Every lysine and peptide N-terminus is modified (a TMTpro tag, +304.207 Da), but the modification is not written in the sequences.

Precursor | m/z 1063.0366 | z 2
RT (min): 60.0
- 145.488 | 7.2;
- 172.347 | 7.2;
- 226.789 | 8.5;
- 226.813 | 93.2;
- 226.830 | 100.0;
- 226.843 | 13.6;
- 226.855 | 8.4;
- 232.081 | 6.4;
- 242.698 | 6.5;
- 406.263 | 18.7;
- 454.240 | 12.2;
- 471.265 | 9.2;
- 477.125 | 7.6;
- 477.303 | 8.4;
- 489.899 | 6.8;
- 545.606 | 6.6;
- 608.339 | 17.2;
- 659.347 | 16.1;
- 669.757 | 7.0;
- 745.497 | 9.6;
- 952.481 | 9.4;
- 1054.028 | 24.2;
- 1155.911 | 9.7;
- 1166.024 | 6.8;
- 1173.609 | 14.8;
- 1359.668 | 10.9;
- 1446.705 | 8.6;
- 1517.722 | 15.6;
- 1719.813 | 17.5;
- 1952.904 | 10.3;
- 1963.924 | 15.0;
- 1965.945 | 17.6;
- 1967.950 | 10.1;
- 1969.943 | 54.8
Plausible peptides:
1. TAMASGESQWITSPQAR [0.99]
PTMs: only the fixed ones
Calculated mass: 2124.0594 Da
Bond coverage: 8 of 16
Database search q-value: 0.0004
Assigned peaks: [(1054.028, "precursor-H2O++"), (406.263, "b1"), (1719.813, "y16"), (608.339, "b3"), (659.347, "y6"), (1517.722, "y14"), (1173.609, "y10"), (454.240, "y4-NH3"), (1359.668, "y12"), (952.481, "b7"), (471.265, "y4"), (1446.705, "y13"), (477.303, "b2")]

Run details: Proteolysis: trypsin. Spectrometer: Orbitrap Fusion Lumos.